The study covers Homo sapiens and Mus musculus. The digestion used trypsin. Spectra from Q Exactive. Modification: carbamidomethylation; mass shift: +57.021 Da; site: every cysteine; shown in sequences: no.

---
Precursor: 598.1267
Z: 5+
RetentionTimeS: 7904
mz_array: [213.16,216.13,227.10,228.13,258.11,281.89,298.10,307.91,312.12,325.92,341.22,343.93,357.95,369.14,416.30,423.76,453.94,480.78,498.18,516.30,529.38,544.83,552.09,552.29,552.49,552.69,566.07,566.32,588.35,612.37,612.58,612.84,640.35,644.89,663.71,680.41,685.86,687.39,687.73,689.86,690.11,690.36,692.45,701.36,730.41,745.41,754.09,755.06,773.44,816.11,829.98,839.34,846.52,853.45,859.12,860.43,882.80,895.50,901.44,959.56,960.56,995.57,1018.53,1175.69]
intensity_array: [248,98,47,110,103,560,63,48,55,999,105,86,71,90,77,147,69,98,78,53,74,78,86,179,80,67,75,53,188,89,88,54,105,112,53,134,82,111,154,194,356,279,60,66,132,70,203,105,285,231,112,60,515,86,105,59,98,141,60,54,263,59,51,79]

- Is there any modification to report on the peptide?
  No, there is none to report.

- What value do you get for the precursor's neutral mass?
  2985.597 Da, i.e. (m/z − 1.00728) × 5.

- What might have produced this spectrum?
  IVQAEGEAEAAKMLGEALSKNPGYIKLR (almost certain)

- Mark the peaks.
  b(2) 213.16
internal SK 216.13
internal VQ 228.13
internal AEG 258.11
b(3) 341.22
y(3) 416.30
y(7)^2 423.76
y(12)^3 453.94
y(8)^2 480.78
y(4) 529.38
y(9)^2 544.83
y(10)^2 588.35
y(11)^2 644.89
y(18)^3 663.71
y(12)^2 680.41
y(19)^3 687.39
y(19)^3 iso1 687.73
y(5) 692.45
y(20)^3 730.41
y(21)^3 754.09
y(14)^2 773.44
y(23)^3 816.11
y(15)^2 829.98
y(7) 846.52
y(24)^3 859.12
y(25)^3 882.80
y(16)^2 895.50
y(17)^2 959.56
y(8) 960.56
y(10) 1175.69

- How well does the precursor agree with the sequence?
  The calculated m/z is 598.1264, so the error is +0.5 ppm.

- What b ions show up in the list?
  b2 and b3.

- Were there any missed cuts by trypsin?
  3, after K12, K20 and K26.

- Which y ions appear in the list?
  y3, y4, y5, y7, y8, y9, y10, y11, y12, y14, y15, y16, y17, y18, y19, y20, y21, y23, y24 and y25.